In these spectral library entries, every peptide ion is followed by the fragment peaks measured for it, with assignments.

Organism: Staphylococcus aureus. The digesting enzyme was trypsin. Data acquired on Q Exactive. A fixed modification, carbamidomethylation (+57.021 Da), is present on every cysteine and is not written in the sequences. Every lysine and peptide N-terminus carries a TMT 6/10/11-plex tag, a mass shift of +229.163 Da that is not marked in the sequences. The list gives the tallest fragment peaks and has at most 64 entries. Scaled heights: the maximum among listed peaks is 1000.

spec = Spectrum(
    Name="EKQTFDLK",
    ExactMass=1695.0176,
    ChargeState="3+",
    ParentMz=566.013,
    masses=[120.081, 155.126, 173.150, 175.156, 186.153, 188.160, 218.150, 229.167, 230.170, 301.243, 313.243, 329.238, 331.218, 359.212, 376.276, 401.747, 473.328, 489.359, 505.318, 571.365, 603.837, 604.387, 669.414, 688.475, 705.434, 716.470, 751.455, 760.449, 784.474, 802.487, 816.534, 844.529, 849.464, 852.502, 901.544, 901.555, 917.581, 927.566, 945.578, 972.592, 973.593, 974.675, 980.561, 1049.546, 1064.650, 1092.646, 1109.672, 1130.720, 1135.687, 1189.660, 1207.671, 1235.797, 1320.756, 1338.771, 1379.774, 1381.773, 1385.793, 1387.787, 1448.850, 1466.861, 1520.880, 1537.898, 1651.999, 1678.014],
    heights=[31, 30, 80, 48, 33, 59, 28, 27, 1000, 312, 25, 445, 61, 120, 329, 25, 40, 639, 77, 30, 43, 178, 135, 96, 54, 111, 161, 45, 25, 754, 145, 172, 35, 133, 36, 46, 130, 31, 172, 56, 119, 31, 59, 64, 108, 89, 28, 913, 30, 26, 860, 50, 95, 55, 104, 147, 94, 106, 25, 177, 109, 490, 83, 107],
    annotation=["F immonium", "", "", "", "", "", "", "", "cleaved tag", "", "", "", "a1", "b1", "y1", "", "", "y2", "", "", "", "y3", "y7++", "a2", "", "b2", "y4", "", "", "", "a3", "b3", "", "y5", "", "", "a4", "b4-H2O", "b4", "", "", "", "y6", "", "a5", "b5", "", "", "", "b6-H2O", "b6", "", "b7", "", "", "", "", "", "", "", "", "", "", ""]
)
Confidence: 0.99

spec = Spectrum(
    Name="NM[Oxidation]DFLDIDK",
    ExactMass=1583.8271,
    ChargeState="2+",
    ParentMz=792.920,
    masses=[110.071, 120.081, 136.076, 173.149, 175.119, 175.156, 176.159, 186.153, 188.159, 230.170, 247.196, 248.180, 273.212, 290.152, 301.243, 316.218, 329.238, 344.213, 376.275, 399.255, 427.250, 442.322, 473.328, 488.266, 491.302, 539.338, 542.277, 557.349, 591.344, 604.386, 606.275, 689.345, 719.413, 724.911, 751.916, 753.343, 773.423, 802.428, 832.496, 887.503, 917.455, 920.493, 979.565, 981.453, 1027.571, 1030.539, 1045.580, 1094.597, 1145.567, 1163.578, 1177.630, 1209.557, 1291.672, 1345.688, 1348.693, 1362.708, 1365.718, 1406.769, 1426.802, 1427.773, 1449.797, 1503.808, 1520.833, 1569.807],
    heights=[60, 17, 26, 27, 17, 13, 33, 15, 26, 400, 15, 39, 23, 14, 47, 111, 60, 99, 369, 14, 30, 16, 37, 55, 73, 70, 203, 45, 26, 176, 47, 56, 75, 15, 33, 14, 35, 53, 45, 17, 210, 20, 115, 38, 21, 34, 29, 39, 130, 29, 42, 25, 37, 25, 17, 68, 67, 15, 19, 22, 91, 67, 1000, 39],
    annotation=["", "F immonium", "", "", "", "", "", "", "", "cleaved tag", "", "", "", "", "", "a1", "", "b1", "y1", "", "b2-CH4SO", "", "", "", "y2", "", "b3-CH4SO", "", "", "y3", "b3", "b4-CH4SO", "y4", "", "", "b4", "", "b5-CH4SO", "y5", "", "b6-CH4SO", "", "y6", "b6", "", "b7-CH4SO", "", "y7", "b8-CH4SO", "", "y8-CH4SO", "b8", "", "", "", "", "", "", "", "", "", "", "", ""]
)
Confidence: 0.99

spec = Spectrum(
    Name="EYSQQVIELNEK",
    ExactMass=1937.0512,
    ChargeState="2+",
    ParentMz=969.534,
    masses=[101.071, 136.076, 173.150, 175.157, 176.160, 186.153, 188.160, 229.167, 230.170, 248.181, 313.243, 331.218, 344.157, 359.213, 376.276, 433.217, 443.225, 487.308, 494.281, 505.319, 507.220, 522.277, 581.314, 585.308, 591.297, 602.337, 609.308, 619.361, 626.335, 709.372, 719.355, 732.446, 737.367, 754.392, 837.430, 843.479, 861.487, 865.425, 936.499, 947.455, 952.015, 964.494, 974.572, 1049.588, 1073.641, 1077.578, 1178.620, 1184.676, 1201.700, 1206.621, 1312.732, 1319.706, 1329.757, 1416.791, 1433.745, 1562.796, 1579.853, 1580.807, 1708.897, 1762.915, 1764.934, 1779.935, 1782.943, 1920.051],
    heights=[28, 26, 62, 29, 62, 37, 49, 30, 1000, 68, 29, 198, 30, 519, 491, 26, 28, 53, 122, 205, 27, 331, 77, 29, 33, 39, 245, 369, 71, 116, 57, 357, 344, 123, 149, 47, 435, 717, 118, 34, 26, 622, 494, 41, 244, 379, 42, 64, 144, 402, 49, 162, 76, 155, 101, 113, 126, 26, 58, 71, 37, 191, 194, 194],
    annotation=["Q immonium", "Y immonium", "", "", "", "", "", "", "cleaved tag", "", "", "a1", "int. SQQ", "b1", "y1", "", "int. SQQV", "y2-H2O", "a2", "y2", "int. YSQQ", "b2", "a3", "", "b3-H2O", "y3-NH3", "b3", "y3", "", "a4", "b4-H2O", "y4", "b4", "", "a5", "y5-H2O", "y5", "b5", "a6", "", "", "b6", "y6", "a7", "y7", "b7", "a8", "y8-NH3", "y8", "b8", "y9-NH3", "b9", "y9", "y10", "b10", "b11", "y11", "", "", "", "", "", "", ""]
)
Confidence: 0.99